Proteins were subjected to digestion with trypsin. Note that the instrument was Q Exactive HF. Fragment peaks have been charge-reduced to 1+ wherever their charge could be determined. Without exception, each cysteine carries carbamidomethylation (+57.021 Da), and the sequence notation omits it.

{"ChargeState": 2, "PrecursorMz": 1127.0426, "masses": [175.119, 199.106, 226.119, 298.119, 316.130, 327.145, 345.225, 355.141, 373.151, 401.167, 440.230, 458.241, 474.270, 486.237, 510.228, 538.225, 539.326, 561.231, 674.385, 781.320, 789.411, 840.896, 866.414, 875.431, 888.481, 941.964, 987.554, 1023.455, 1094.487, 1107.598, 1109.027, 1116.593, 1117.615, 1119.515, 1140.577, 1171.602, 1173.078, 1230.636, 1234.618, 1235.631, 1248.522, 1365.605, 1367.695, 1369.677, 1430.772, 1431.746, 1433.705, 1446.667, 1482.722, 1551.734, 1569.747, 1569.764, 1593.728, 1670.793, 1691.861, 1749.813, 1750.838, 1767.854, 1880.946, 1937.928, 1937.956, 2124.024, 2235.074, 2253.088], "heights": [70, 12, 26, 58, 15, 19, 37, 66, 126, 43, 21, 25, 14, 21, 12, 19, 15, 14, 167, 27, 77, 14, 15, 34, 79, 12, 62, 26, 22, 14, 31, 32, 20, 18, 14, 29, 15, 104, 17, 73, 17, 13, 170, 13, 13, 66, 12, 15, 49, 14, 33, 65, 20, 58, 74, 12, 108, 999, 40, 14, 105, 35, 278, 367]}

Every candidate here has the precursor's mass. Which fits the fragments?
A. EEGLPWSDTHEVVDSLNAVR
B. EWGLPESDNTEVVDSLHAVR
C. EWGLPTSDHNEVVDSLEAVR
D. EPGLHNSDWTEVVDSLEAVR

C
The matched b and y ions number 4 for A, 10 for B, 22 for C and 10 for D.

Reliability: very strong, 99%
Peak labels: 1767.854 y16, 2253.088 parent, 1367.695 y12, 674.385 y6, 373.151 b3, 1750.838 y16-NH3, 1937.956 y18, 1230.636 y11, 888.481 y8, 789.411 y7, 175.119 y1, 355.141 b3-H2O, 987.554 y9, 1670.793 y15, 298.119 b2-H2O, 1482.722 y13, 401.167 PTSD internal, 1880.946 y17, 345.225 y3, 2124.024 y19, 875.431 y16-H2O^2, 1569.747 y14, 1116.593 y10, 1023.455 b9, 458.241 a4, 486.237 b4, 538.225 PTSDH internal, 1248.522 b11-H2O, 316.130 b2, 1446.667 b13-H2O, 474.270 y4, 1551.734 y14-H2O, 1365.605 b12, 199.106 PT internal